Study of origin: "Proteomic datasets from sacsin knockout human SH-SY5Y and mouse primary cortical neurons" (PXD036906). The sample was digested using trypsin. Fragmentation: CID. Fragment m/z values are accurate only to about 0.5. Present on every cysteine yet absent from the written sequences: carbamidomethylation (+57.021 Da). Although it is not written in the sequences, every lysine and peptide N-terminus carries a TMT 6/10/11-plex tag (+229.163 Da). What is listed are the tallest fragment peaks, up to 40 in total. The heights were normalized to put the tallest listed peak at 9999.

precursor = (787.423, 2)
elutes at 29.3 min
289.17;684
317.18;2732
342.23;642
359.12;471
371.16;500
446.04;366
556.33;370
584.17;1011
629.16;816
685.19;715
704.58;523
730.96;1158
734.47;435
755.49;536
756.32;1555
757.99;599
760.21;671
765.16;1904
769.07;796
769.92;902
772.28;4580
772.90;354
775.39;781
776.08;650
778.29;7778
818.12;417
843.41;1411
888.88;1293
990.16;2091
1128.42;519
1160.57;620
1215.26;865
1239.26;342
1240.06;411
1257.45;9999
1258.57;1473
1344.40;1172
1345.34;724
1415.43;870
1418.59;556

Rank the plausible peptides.
SPGLTASPTSSPSR [99%]

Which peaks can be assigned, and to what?
359.12 y3, 446.04 y4, 730.96 y7, 818.12 y8, 990.16 y10, 1160.57 y12, 1257.45 y13, 629.16 y13^2, 317.18 b1, 584.17 b4, 685.19 b5, 756.32 b6, 843.41 b7, 1128.42 b10, 1215.26 b11, 289.17 a1, 556.33 a4, 778.29 precursor-H2O^2, 1258.57 y13 iso1

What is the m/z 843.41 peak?
m/z 843.41: b7, the first 7 residues (SPGLTAS), charge 1+.

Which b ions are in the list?
b1, b4, b5, b6, b7, b10 and b11.

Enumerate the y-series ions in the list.
y3, y4, y7, y8, y10, y12 and y13.

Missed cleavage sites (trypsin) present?
No site was missed.